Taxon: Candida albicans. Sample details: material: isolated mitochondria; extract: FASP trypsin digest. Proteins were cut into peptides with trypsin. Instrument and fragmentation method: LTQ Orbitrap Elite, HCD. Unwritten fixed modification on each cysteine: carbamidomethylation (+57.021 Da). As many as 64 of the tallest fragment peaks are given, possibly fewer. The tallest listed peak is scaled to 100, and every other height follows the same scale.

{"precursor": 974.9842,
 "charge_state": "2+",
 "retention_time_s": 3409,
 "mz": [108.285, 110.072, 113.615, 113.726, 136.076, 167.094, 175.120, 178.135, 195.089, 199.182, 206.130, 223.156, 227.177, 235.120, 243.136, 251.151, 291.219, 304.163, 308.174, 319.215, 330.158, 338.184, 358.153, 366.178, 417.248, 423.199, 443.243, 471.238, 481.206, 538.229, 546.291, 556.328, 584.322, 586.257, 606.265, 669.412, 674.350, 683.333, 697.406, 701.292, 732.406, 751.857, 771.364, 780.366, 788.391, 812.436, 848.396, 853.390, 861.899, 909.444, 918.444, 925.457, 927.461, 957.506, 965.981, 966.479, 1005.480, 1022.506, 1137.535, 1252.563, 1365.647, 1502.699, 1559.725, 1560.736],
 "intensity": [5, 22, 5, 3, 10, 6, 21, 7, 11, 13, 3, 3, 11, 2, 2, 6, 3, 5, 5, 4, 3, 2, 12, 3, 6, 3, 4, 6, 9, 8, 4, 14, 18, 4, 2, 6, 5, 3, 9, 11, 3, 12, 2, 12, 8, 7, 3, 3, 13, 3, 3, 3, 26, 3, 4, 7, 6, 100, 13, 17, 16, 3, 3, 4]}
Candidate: LLYGHLDDPHNQEIER
Confidence in the match: near certain
Cleavages seen: 15 of 15 | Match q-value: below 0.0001 | Organism: Candida albicans | Order not fixed by the main ion series: none
Peak identities:
110.072 → imm H
136.076 → imm Y
167.094 → internal-GH-28
175.120 → y1
195.089 → internal-GH
199.182 → a2
223.156 → internal-HL-28
227.177 → b2
235.120 → internal-PH
243.136 → internal-EI
251.151 → internal-HL
304.163 → y2
308.174 → internal-GHL
358.153 → internal-YGH
366.178 → internal-HLD
417.248 → y3
423.199 → internal-GHLD
471.238 → internal-LYGH
481.206 → internal-HLDD
546.291 → y4
556.328 → a5
584.322 → b5
606.265 → internal-PHNQE
669.412 → a6
674.350 → y5
683.333 → y11^2+
697.406 → b6
751.857 → y12^2+
771.364 → y6-17
780.366 → y13^2+
788.391 → y6
812.436 → b7
853.390 → y14-17^2+
861.899 → y14^2+
909.444 → b8-18
918.444 → y15^2+
925.457 → y7
927.461 → b8
965.981 → precursor-18^2+
966.479 → precursor-17^2+
1005.480 → y8-17
1022.506 → y8
1137.535 → y9
1252.563 → y10
1365.647 → y11
1502.699 → y12
1559.725 → y13
1560.736 → y13 13C